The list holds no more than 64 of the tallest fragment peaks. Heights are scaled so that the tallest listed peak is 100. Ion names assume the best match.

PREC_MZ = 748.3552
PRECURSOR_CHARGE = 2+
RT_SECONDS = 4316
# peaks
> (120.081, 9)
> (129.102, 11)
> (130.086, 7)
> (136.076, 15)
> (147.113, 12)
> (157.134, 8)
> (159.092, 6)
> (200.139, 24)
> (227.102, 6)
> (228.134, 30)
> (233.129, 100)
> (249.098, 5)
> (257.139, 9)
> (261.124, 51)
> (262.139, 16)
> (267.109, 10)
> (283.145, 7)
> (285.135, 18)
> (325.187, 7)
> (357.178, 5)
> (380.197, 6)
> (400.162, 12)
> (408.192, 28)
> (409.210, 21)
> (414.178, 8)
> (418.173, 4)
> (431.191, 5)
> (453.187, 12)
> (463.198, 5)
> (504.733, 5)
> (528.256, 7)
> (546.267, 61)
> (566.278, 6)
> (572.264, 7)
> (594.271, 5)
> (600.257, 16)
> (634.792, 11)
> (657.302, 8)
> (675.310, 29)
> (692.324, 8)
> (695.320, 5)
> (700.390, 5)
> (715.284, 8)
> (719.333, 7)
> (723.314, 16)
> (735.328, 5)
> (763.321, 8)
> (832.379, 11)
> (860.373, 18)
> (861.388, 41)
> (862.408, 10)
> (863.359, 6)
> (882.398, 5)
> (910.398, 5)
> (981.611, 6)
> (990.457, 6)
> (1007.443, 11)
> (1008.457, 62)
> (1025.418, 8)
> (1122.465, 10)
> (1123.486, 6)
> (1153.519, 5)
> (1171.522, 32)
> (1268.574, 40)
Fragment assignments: 120.081 [immonium F], 129.102 [y1-H2O], 130.086 [y1-NH3], 136.076 [immonium Y], 147.113 [y1], 159.092 [immonium W], 200.139 [a2], 228.134 [b2], 233.129 [int(PY-CO)], 249.098 [int(EH-H2O)], 257.139 [int(HF-CO)], 261.124 [int(PY)], 262.139 [y2], 267.109 [int(EH)], 285.135 [int(HF)], 325.187 [b3], 400.162 [int(HFD)], 408.192 [int(PYF)], 409.210 [y3], 414.178 [int(EHF)], 453.187 [int(WEH)], 463.198 [int(FWE)], 504.733 [y7++], 528.256 [y4-H2O], 546.267 [y4], 594.271 [int(PYFW)], 600.257 [int(FWEH)], 634.792 [y9++], 657.302 [y5-H2O], 675.310 [y5], 723.314 [int(PYFWE)], 860.373 [int(PYFWEH)], 861.388 [y6], 1008.457 [y7], 1153.519 [y8-H2O], 1171.522 [y8], 1268.574 [y9]
Candidate: [Carbamyl]-ALPYFWEHFDK (very high)
PTMs: carbamylation on the N-terminus
Theoretical neutral mass: 1494.6932 Da
Mass error: +1.8 ppm
Organism: Homo sapiens
Precursor neutral mass: 1494.696 Da

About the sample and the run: Sample species: Homo sapiens. Sample conditions: clinical group: histologically normal; time: adult; material: monocytes; extract: basic reversed-phase peptide fractionation; method: basic reversed-phase fractionation, LTQ Orbitrap Elite; fraction: 02. Ions fragmented via HCD.